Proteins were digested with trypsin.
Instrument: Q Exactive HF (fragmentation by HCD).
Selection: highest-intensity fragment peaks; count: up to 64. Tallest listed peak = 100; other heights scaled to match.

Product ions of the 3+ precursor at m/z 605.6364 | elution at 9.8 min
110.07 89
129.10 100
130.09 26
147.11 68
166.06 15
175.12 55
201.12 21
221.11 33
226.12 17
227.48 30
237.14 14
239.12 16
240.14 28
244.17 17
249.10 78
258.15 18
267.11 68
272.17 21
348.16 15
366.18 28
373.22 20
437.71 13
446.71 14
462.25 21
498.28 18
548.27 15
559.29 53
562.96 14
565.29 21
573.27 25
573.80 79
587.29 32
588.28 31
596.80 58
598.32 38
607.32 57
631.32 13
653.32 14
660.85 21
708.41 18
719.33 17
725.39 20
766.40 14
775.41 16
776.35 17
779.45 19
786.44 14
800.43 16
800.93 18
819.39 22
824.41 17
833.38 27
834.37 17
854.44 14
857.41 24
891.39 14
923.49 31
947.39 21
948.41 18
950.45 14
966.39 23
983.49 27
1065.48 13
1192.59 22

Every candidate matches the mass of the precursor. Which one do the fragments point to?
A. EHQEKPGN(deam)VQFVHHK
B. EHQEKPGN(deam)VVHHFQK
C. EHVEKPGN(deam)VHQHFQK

It is C, EHVEKPGN(deam)VHQHFQK. b and y ion matches: 2 for A, 2 for B and 11 for C.

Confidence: 95%
Fragment annotation:
| m/z | ion |
|---|---|
| 129.10 | y1-H2O |
| 110.07 | H immonium |
| 249.10 | b2-H2O |
| 267.11 | b2 |
| 147.11 | y1 |
| 596.80 | y10^2 |
| 923.49 | y7 |
| 588.28 | y10-NH3^2 |
| 366.18 | b3 |
| 130.09 | y1-NH3 |
| 1192.59 | y10 |
| 462.25 | y7^2 |
| 660.85 | y11^2 |
| 258.15 | y2-NH3 |
| 824.41 | y6 |
| 239.12 | a2 |
| 548.27 | y9^2 |
| 348.16 | b3-H2O |
| 446.71 | b8^2 |
| 766.40 | y13-NH3^2 |
| 437.71 | b8-H2O^2 |